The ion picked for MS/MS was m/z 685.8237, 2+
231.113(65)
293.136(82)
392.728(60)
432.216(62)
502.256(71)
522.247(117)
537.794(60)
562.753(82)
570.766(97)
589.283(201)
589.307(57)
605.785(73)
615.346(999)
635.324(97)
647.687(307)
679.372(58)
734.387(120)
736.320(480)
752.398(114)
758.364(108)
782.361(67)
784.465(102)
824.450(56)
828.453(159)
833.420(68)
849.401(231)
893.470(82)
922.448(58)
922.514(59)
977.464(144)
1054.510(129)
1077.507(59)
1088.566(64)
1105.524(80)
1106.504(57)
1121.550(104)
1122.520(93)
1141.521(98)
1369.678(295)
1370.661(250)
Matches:
  VMYQLM[Oxidation]SPEEK (99%)
Mods: oxidation on M6; Formula: C59H95N13O20S2; Mass error: +5.2 ppm; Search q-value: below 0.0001; Neutral mass: 1369.633 Da
Explained peaks: [(231.113, "b2"), (502.256, "y4"), (522.247, "b4"), (570.766, "y9++"), (589.283, "y5"), (635.324, "b5"), (736.320, "y6"), (782.361, "b6"), (849.401, "y7"), (977.464, "y8"), (1122.520, "y9-H2O")]

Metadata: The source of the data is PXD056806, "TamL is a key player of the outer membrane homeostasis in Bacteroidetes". Species sampled: Flavobacterium johnsoniae. Recorded for this sample: medium: CYE medium. Proteins were digested with trypsin. Analysis was carried out on timsTOF Pro.